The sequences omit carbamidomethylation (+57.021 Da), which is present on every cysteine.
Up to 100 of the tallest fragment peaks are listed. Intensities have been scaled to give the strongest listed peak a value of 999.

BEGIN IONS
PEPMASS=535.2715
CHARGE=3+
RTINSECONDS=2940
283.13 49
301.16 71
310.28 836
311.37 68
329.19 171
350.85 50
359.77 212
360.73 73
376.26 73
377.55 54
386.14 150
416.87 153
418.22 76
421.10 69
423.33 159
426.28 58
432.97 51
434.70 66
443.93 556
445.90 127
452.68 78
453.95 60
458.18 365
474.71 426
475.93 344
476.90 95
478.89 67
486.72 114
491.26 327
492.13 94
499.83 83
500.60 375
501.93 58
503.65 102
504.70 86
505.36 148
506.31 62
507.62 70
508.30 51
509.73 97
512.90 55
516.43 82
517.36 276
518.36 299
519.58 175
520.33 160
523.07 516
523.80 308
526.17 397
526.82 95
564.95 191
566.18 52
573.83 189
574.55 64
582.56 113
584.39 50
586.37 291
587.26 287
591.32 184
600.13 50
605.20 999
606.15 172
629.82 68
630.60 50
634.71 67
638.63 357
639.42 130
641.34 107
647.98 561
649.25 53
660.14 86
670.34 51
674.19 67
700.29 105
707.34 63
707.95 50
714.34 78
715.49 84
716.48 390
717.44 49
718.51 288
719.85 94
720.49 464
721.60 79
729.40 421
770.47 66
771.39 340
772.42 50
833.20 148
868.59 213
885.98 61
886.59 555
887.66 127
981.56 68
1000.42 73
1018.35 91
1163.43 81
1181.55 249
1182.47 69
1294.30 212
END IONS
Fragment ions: b6+ = 605.20, y2+ = 310.28, b12++ = 647.98, y7++ = 443.93, y7+ = 886.59, b13-H2O++ = 720.49, b13++ = 729.40, y12++ = 716.48, y8++ = 500.60, b5+ = 458.18, y10++ = 638.63, y6+ = 771.39, y4+ = 586.37, b7+ = 718.51, b11+ = 1181.55, b7++ = 359.77, y9-H2O++ = 564.95, y9++ = 573.83, b11++ = 591.32, b6+ isotope = 606.15, b4+ = 329.19, y3+ = 423.33, y7+ isotope = 887.66, b9++ = 445.90, b11-H2O++ = 582.56, b10++ = 509.73, b10+ = 1018.35, y5+ = 714.34, b11+ isotope = 1182.47, y8-H2O+ = 981.56, y6+ isotope = 772.42
Peptide call: ATGVEFLDGQYLYK - 99%
Modified residues: none | Formula: C75H110N16O23 | Monoisotopic mass: 1602.7930 Da | Error: -0.2 ppm | Cleavages seen: 11 of 13 | Precursor neutral mass: 1602.793 Da

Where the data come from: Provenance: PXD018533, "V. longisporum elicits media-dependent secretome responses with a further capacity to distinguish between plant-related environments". The analysed material came from Verticillium longisporum. Recorded for this sample: strain: Vl43; material: culture supernatant (exoproteome); medium: simulated xylem medium; time: 4 days in test medium after 4 days pre-culture. Protease: trypsin. Recorded with CID fragmentation (instrument: LTQ Orbitrap Velos). Low-resolution MS/MS; allow 0.5 m/z on fragment masses.